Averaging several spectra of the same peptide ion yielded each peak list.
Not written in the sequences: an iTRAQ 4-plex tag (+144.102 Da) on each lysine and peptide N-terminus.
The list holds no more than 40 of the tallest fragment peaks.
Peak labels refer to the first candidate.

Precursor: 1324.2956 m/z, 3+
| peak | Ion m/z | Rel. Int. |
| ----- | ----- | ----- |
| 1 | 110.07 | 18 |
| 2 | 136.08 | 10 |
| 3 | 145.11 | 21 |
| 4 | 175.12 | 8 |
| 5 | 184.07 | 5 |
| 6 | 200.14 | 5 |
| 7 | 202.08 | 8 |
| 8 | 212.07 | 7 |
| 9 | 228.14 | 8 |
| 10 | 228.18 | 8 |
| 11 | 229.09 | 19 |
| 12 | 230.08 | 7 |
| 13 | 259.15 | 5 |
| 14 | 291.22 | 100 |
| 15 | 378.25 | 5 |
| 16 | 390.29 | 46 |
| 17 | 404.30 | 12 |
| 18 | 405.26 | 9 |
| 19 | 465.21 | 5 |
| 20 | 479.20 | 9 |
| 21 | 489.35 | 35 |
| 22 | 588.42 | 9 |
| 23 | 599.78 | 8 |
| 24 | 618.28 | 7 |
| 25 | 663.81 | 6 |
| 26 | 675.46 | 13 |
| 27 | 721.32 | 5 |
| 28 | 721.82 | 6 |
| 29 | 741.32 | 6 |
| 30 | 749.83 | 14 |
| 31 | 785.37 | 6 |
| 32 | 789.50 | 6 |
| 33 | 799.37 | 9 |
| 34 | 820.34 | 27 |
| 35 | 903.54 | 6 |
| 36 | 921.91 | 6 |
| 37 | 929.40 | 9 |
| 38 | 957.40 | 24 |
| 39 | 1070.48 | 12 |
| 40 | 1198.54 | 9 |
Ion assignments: y1+ +K 291.22 | y2+ +V 390.29 | y3+ +V 489.35 | y4+ +V 588.42 | y5+ +S 675.46 | y6+ +N 789.50 | y7+ +N 903.54 | b4+ 618.28 | b6+ +SD 820.34 | b7+ +H 957.40 | b7++ 479.20 | b8+ +L 1070.48 | b9+ +Q 1198.54 | b9++ 599.78 | b10++ +Q 663.81 | a7+ 929.40 | internal NS-H2O 184.07 | internal NL-CO 200.14 | internal NS 202.08 | internal NL 228.14 | internal NN 229.09 | immonium H 110.07 | intact tag 145.11
Proposed peptides:
  MNNNSDHLQQNGVMNLNSNNVENNNNNNSVVVK (prob. 90%)
Explained intensity: 76%; Cleavages seen: 13 of 32; Protein match: Aminopeptidase N (M1AAP, O96935); Residues: 160-192; Residues whose order the peaks leave open: M1-N4, S5-D6, N11-N26

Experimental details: The biological source of the sample is Plasmodium falciparum. Fragmented using HCD.